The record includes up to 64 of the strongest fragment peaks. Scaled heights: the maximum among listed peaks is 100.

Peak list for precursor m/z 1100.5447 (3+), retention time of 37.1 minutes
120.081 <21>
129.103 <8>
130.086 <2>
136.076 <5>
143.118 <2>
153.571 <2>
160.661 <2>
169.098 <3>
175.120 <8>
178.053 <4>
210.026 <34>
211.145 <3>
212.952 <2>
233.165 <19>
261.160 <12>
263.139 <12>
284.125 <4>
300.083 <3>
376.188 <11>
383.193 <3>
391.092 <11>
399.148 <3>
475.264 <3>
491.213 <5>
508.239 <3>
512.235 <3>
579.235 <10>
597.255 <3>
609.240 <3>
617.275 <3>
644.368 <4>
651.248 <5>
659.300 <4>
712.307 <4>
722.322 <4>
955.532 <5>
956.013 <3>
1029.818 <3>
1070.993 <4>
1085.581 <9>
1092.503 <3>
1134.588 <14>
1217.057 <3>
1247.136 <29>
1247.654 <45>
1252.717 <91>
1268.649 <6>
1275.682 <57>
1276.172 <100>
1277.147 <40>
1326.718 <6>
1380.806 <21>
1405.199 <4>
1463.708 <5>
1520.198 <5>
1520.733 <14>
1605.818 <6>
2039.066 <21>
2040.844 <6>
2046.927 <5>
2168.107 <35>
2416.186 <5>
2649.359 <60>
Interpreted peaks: 175.120 y1, 644.368 y5, 1252.717 y11, 1380.806 y12, 955.532 y17^2+, 2039.066 y18, 2168.107 y19, 1247.136 y22^2+, 1275.682 y23^2+, 2649.359 y24, 1405.199 y25^2+, 261.160 b2, 376.188 b3, 491.213 b4, 651.248 b5, 1092.503 b20-H2O^2+, 233.165 a2, 284.125 internal GPE, 383.193 internal VGPE, 120.081 immonium F
Peptide matches:
* FLDDC(cam)VGPEVEEAC(cam)ANIKPGEVILLENLR [90%]
Precursor error: -2.8 ppm; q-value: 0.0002; Source protein: Phosphoglycerate kinase (ACA1_053240, L8H831); Protein positions: 90-118; Residues the ladder does not order: F1-L2, P8-V10, A13-I17, P19-L24, L25-L28

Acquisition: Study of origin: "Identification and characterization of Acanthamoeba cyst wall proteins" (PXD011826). The sample material stems from Acanthamoeba castellanii str. Neff. Recorded for this sample: strain: Neff; material: purified mature cyst walls. Proteins were cut into peptides with trypsin.